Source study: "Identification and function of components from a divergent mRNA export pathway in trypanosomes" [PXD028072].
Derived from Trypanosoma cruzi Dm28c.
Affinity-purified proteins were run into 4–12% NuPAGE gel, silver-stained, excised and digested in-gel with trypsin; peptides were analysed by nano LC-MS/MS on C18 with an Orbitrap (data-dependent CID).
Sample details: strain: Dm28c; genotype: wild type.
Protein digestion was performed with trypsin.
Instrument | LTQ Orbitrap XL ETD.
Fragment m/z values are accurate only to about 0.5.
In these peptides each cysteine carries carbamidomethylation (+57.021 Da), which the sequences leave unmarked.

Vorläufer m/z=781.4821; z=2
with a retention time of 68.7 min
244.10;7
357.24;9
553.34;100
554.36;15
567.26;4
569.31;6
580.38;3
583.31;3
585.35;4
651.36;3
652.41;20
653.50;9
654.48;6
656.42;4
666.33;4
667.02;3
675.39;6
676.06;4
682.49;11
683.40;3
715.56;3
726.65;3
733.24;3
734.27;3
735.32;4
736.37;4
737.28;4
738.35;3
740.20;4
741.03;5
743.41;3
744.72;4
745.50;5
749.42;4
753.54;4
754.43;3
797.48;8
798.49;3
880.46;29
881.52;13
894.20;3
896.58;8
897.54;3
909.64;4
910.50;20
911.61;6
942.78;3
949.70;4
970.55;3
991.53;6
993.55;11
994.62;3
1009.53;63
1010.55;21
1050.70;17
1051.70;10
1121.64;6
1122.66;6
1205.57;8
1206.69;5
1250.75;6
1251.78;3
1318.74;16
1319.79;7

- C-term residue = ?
  Lysine [K].

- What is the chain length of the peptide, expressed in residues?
  15 amino acid residues.

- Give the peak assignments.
  * 244.10 = y2+ +PK
* 357.24 = y3+ +L
* 553.34 = y5+ +PV
* 652.41 = y6+ +V
* 880.46 = y8+ +DL
* 993.55 = y9+ +L
* 1050.70 = y10+ +G
* 1121.64 = y11+ +A
* 1250.75 = y12+ +E
* 675.39 = y13++ +V
* 569.31 = b6+
* 682.49 = b7+ +L
* 797.48 = b8+ +D
* 910.50 = b9+ +L
* 1009.53 = b10+ +V
* 1205.57 = b12+ +PV
* 1318.74 = b13+ +L
* 991.53 = b10-H2O+
* 554.36 = y5+ 13C
* 653.50 = y6+ 13C
* 683.40 = b7+ 13C
* 798.49 = b8+ 13C
* 881.52 = y8+ 13C
* 911.61 = b9+ 13C
* 994.62 = y9+ 13C
* 1010.55 = b10+ 13C
* 1051.70 = y10+ 13C
* 1206.69 = b12+ 13C
* 1251.78 = y12+ 13C
* 1319.79 = b13+ 13C

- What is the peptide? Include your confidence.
  LVVEAGLDLVPVLPK (0.99)

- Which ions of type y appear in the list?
  y2, y3, y5, y6, y8, y9, y10, y11, y12 and y13.

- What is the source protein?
  uracil phosphoribosyltransferase (TCDM_07304, V5BA93), residues 57 to 71.

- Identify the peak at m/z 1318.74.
  The peak at m/z 1318.74 comes from b13+, that is, the first 13 residues (LVVEAGLDLVPVL), charge 1+.